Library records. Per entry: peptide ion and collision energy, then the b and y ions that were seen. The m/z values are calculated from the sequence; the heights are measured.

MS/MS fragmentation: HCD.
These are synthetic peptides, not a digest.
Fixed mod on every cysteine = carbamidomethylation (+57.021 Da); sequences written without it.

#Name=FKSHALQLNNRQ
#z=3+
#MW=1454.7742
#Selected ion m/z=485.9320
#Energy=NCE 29
# m/z	相対強度	帰属
147.076	83	y1
250.634	5	b4 2+
276.171	5	b2
286.153	20	b5 2+
303.178	6	y2
322.677	6	y5 2+
342.695	31	b6 2+
386.707	5	y6 2+
406.724	54	b7 2+
417.220	25	y3
463.266	14	b8 2+
500.262	12	b4
531.263	100	y4
547.297	12	y9 2+
571.299	25	b5
590.813	32	y10 2+
644.347	96	y5
654.860	27	y11 2+
655.360	37	b11 2+
684.383	18	b6
772.406	48	y6
812.441	37	b7
885.490	10	y7
956.527	9	y8

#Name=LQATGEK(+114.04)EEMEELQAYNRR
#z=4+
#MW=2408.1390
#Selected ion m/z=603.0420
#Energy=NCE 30
# m/z	相対強度	帰属
175.119	4	y1
242.150	62	b2
304.667	1	y4 2+
313.187	11	b3
340.185	3	y5 2+
404.215	3	y6 2+
414.235	1	b4
421.722	1	b7 2+
437.215	2	y10 3+
460.757	12	y7 2+
471.256	2	b5
525.278	19	y8 2+
589.799	31	y9 2+
600.299	4	b6
603.956	17	y13 3+
646.971	12	y14 3+
655.320	62	y10 2+
665.978	33	y15 3+
699.660	43	y16 3+
719.841	79	y11 2+
723.339	43	y17 3+
784.362	100	y12 2+
905.431	42	y13 2+
969.952	12	y14 2+
998.463	45	y15 2+
1048.987	9	y16 2+

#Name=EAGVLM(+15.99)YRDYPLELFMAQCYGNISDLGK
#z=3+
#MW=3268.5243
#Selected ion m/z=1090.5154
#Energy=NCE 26
# m/z	相対強度	帰属
147.113	11	y1
204.134	54	y2
317.218	24	y3
357.177	4	b4
432.245	20	y4
470.261	5	b5
519.277	58	y5
563.763	4	y10 2+
617.296	4	b6
627.793	6	y11 2+
632.361	18	y6
656.306	5	b11 2+
712.848	11	b12 2+
746.404	22	y7
777.369	100	b13 2+
803.426	55	y8
833.911	83	b14 2+
907.445	55	b15 2+
923.429	4	y16 2+
966.489	62	y9
972.965	16	b16 2+
1008.484	26	b17 2+
1051.488	6	b9
1126.520	72	y10
1152.529	14	b19 2+
1214.551	47	b10
1254.578	46	y11
1325.615	64	y12
1376.134	5	b23 2+
1424.688	12	b12
1456.656	36	y13
1553.730	12	b13
1603.724	15	y14
1666.815	20	b14
1813.883	7	b15
1944.923	5	b16

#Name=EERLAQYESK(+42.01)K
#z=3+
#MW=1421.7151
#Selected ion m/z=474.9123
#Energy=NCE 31
# m/z	相対強度	帰属
147.113	23	y1
300.161	1	b5 2+
317.218	36	y2
348.682	6	y5 2+
364.190	2	b6 2+
404.250	100	y3
415.194	11	b3
528.278	10	b4
533.293	82	y4
582.822	9	y9 2+
599.315	50	b5
647.344	7	y10 2+
696.356	75	y5
727.373	49	b6
824.415	4	y6
890.437	7	b7

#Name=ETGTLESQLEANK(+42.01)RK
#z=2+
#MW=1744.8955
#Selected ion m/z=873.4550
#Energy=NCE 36
# m/z	相対強度	帰属
231.098	3	b2
303.214	7	y2
389.167	5	b4
473.319	5	y3
587.362	18	y4
658.399	49	y5
679.375	4	y11 2+
787.442	54	y6
900.526	59	y7
1028.585	32	y8
1115.617	100	y9
1244.659	66	y10
1357.743	23	y11
1515.812	5	y13

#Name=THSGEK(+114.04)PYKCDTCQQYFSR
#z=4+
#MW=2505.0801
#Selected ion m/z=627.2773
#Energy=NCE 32
# m/z	相対強度	帰属
175.119	15	y1
239.114	53	b2
262.151	23	y2
326.146	11	b3
377.678	11	b6 2+
383.167	4	b4
409.219	57	y3
473.210	4	b11 3+
506.893	8	b12 3+
507.736	6	b8 2+
512.210	14	b5
572.283	100	y4
700.341	60	y5
709.312	20	b11 2+
754.348	31	b6
759.836	18	b12 2+
828.400	32	y6
839.851	13	b13 2+
876.877	8	y13 2+
988.431	7	y7
1014.464	7	b8

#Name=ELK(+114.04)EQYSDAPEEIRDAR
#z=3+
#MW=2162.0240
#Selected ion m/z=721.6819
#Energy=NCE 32
# m/z	相対強度	帰属
175.119	9	y1
243.140	3	b3 2+
246.156	87	y2
315.688	7	y5 2+
361.183	3	y3
380.209	4	y6 2+
485.272	24	b3
493.257	17	y8 2+
528.775	83	y9 2+
586.289	13	y10 2+
614.314	3	b4
629.805	43	y11 2+
702.818	2	b11 2+
711.336	69	y12 2+
742.373	3	b5
759.411	2	y6
767.339	21	b12 2+
775.366	63	y13 2+
823.881	1	b13 2+
839.887	100	y14 2+
960.956	25	y15 2+
985.506	4	y8
1056.543	6	y9

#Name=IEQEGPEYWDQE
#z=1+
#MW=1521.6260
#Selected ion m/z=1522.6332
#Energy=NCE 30
# m/z	相対強度	帰属
243.134	27	b2
276.119	36	y2
371.193	46	b3
391.146	25	y3
500.235	44	b4
557.257	36	b5
577.225	73	y4
740.289	59	y5
783.352	70	b7
946.415	68	b8
966.384	100	y7
1023.405	78	y8
1132.495	44	b9

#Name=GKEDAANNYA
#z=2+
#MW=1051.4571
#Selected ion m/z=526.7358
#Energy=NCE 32
# m/z	相対強度	帰属
186.124	26	b2
251.119	3	b5 2+
253.118	44	y2
286.637	3	b6 2+
315.166	7	b3
343.659	8	b7 2+
367.161	5	y3
400.680	25	b8 2+
430.193	16	b4
481.204	2	y4
482.212	15	b9 2+
501.230	24	b5
572.267	32	b6
686.310	35	b7
738.305	2	y7
800.353	100	b8
963.417	5	b9